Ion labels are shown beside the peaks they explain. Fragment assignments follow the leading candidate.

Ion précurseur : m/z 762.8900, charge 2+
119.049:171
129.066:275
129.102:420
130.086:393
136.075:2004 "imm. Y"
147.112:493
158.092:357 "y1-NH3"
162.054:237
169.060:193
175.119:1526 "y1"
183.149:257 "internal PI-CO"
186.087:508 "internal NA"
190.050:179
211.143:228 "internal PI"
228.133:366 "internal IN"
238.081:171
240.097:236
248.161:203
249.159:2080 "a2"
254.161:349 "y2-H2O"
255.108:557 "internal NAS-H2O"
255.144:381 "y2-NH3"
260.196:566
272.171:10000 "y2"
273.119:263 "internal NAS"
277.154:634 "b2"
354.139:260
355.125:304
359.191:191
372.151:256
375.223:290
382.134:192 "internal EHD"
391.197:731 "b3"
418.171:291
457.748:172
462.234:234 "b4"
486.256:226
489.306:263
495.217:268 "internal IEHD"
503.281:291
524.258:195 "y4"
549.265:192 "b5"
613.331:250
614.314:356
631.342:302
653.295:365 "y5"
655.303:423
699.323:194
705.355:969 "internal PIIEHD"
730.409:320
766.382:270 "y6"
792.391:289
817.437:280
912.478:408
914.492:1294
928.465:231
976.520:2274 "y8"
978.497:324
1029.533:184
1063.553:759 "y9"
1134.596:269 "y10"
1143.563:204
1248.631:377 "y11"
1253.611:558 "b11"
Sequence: YINASPIIEHDPR [0.99]
Modifications: none; Explained intensity: 71%; Bonds covered: 9 of 12; Taxon: Homo sapiens; Observed mass: 1523.765 Da; Order taken from the database: Y1-I2, P6-I7, H10-D11

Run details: organism=Homo sapiens. Fragmentation technique: HCD.